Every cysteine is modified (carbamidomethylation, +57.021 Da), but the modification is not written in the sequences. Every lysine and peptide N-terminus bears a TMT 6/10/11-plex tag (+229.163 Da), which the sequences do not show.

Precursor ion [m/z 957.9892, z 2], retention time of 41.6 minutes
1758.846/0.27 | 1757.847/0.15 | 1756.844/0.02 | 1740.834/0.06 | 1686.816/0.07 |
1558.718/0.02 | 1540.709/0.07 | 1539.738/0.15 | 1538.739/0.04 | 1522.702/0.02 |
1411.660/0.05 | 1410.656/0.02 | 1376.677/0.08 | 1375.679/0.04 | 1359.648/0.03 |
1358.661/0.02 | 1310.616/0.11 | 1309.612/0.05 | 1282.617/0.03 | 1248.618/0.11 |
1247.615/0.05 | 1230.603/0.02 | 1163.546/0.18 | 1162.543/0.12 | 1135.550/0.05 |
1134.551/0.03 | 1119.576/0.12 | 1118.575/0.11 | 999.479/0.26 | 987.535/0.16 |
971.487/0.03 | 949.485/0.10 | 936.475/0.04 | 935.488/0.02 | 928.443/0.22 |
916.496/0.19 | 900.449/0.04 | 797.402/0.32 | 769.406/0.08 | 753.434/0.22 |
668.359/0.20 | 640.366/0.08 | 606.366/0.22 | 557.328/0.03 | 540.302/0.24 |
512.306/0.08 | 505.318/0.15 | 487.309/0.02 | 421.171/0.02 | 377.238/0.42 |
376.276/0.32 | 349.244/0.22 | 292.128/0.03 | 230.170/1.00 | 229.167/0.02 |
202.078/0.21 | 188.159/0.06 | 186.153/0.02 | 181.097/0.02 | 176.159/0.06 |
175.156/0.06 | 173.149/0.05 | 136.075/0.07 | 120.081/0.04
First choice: FYQEMAYFTEK
Confidence in the match: secure, 99%
PTMs: only the fixed ones | Chemical formula: C85[13C]8H133N15[15N]2O24S | Bonds covered: 10 of 10 | Order not shown by the fragments: none
Ions assigned: y1 (376.28), y2 (505.32), y3 (606.37), y4 (753.43), y5 (916.50), y6 (987.54), y7 (1118.58), y8 (1247.62), y9 (1375.68), y10 (1538.74), b1 (377.24), b2 (540.30), b3 (668.36), b4 (797.40), b5 (928.44), b6 (999.48), b7 (1162.54), b8 (1309.61), b9 (1410.66), y2-H2O (487.31), y9-NH3 (1358.66), a1 (349.24), a2 (512.31), a3 (640.37), a4 (769.41), a5 (900.45), a6 (971.49), a7 (1134.55), int(YQ) (292.13), int(YQE) (421.17), imm(F) (120.08), imm(Y) (136.08), cleaved tag (230.17), y7 iso1 (1119.58)

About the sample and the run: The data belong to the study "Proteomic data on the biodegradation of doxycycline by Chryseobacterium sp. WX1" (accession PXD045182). Source species: Chryseobacterium sp. P567. Conditions of this sample: strain: WX1; material: cells; time: 24 h; medium: doxycycline degradation medium. Proteins were proteolysed with trypsin. Instrument: Orbitrap Exploris 480 (fragmentation by HCD).